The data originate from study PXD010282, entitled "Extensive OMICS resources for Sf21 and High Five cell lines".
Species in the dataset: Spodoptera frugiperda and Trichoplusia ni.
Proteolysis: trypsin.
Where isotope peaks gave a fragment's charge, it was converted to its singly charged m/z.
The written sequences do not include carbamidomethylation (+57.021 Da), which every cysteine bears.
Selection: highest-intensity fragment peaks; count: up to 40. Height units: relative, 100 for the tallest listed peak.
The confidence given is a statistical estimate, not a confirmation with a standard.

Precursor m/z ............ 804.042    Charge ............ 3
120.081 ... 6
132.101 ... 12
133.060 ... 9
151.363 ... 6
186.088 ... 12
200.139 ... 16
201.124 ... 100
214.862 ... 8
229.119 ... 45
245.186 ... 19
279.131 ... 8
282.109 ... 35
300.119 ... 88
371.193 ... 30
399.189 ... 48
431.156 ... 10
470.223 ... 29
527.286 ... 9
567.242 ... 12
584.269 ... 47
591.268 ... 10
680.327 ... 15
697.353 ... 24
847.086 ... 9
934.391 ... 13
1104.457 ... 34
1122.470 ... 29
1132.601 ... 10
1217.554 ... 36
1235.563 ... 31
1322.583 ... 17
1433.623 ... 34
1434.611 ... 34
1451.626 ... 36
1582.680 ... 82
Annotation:
y1 +I 132.101
y2 +L 245.186
b2 +DI 229.119
b7 934.391
b9 +TS 1122.470
b10 +I 1235.563
b11 +S 1322.583
b12 +E 1451.626
b13 +M 1582.680
b9-18 1104.457
b10-18 1217.554
b12-18 1433.623
a2 201.124
internal-AN 186.088
internal-PSD-18 282.109
internal-PSD 300.119
internal-PSDV 399.189
internal-MPSD 431.156
internal-PSDVA 470.223
internal-PSDVAN 584.269
imm F 120.081
Putative IDs:
- DIEEFYHTSISEMPSDVANLI: 0.90
Explained intensity: 79%
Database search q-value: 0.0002
Precursor neutral mass: 2409.104 Da
Order not shown by the fragments: D1-I2, E3-H7, T8-S9, P14-N19